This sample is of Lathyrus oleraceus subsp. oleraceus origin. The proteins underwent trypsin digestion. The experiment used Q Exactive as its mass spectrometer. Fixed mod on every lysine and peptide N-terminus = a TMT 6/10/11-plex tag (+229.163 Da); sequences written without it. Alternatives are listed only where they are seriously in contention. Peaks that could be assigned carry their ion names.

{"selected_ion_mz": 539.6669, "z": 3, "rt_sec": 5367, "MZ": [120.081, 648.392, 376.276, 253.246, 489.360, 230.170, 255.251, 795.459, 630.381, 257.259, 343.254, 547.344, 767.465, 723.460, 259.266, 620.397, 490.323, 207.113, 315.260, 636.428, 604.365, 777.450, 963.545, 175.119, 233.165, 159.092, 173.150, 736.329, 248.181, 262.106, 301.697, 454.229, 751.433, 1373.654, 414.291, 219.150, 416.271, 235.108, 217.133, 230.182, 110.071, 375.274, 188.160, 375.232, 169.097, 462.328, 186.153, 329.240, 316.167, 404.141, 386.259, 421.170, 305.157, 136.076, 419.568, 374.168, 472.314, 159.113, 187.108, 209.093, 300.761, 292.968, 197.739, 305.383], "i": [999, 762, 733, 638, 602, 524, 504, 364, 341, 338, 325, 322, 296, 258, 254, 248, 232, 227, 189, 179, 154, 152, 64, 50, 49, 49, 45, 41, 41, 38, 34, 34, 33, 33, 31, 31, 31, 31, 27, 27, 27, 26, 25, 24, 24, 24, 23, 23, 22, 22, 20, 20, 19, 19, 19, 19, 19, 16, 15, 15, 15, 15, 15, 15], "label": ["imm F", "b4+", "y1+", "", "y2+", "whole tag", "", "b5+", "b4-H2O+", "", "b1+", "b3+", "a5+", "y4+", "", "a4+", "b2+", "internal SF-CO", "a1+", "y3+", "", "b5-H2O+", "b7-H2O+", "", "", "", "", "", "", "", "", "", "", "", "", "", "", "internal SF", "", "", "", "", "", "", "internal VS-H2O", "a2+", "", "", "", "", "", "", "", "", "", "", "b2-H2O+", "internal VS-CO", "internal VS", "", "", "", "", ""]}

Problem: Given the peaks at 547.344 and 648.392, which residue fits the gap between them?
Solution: With a residue mass of 101.048, threonine (T) matches the gap of 101.048.

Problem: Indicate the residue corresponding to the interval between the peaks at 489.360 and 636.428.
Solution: Here the gap is 147.068, a match for phenylalanine (F) with its residue mass of 147.068.

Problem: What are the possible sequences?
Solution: IFGTFVSFLK
Match probability: 99%

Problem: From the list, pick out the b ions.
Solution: b1, b2, b3, b4 and b5.

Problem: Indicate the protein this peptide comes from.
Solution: Glutathione S-transferase dhar2 (KIW84_066386, A0A9D5ADR7, Pisum sativum), residues 124 to 133.